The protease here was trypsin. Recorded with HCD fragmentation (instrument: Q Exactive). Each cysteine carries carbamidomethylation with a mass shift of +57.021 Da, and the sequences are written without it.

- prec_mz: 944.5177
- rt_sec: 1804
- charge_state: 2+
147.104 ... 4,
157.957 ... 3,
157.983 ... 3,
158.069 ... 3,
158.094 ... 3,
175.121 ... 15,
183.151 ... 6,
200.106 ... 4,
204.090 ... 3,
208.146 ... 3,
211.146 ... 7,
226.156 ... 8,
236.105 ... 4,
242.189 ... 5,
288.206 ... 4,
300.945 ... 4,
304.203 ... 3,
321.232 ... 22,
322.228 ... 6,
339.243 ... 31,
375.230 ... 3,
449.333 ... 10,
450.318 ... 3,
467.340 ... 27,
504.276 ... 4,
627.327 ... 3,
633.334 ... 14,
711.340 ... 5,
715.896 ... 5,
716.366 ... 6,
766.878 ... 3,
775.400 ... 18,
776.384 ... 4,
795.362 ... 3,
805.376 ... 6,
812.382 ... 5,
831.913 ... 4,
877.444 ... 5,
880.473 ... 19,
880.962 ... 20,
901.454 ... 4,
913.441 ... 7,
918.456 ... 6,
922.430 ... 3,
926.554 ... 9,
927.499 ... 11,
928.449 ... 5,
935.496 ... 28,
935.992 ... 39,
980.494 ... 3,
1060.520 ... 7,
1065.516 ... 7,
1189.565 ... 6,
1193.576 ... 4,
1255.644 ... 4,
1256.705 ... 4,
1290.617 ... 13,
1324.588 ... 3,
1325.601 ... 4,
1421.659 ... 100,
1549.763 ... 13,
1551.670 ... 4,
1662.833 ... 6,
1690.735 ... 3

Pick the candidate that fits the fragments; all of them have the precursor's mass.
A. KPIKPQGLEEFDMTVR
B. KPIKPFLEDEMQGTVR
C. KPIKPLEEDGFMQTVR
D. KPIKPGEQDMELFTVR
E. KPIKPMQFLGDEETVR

E; KPIKPMQFLGDEETVR.

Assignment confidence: 99%
Explained peaks:
158.094	y1-NH3
175.121	y1
208.146	b2-H2O
226.156	b2
321.232	b3-H2O
339.243	b3
375.230	y3
467.340	b4
504.276	y4
711.340	y12^2+
766.878	y13-NH3^2+
775.400	y13^2+
805.376	y7
831.913	y14^2+
880.473	y15^2+
918.456	y8
935.496	prec-H2O^2+
935.992	prec-NH3^2+
1065.516	y9
1193.576	y10
1421.659	y12
1549.763	y13
1662.833	y14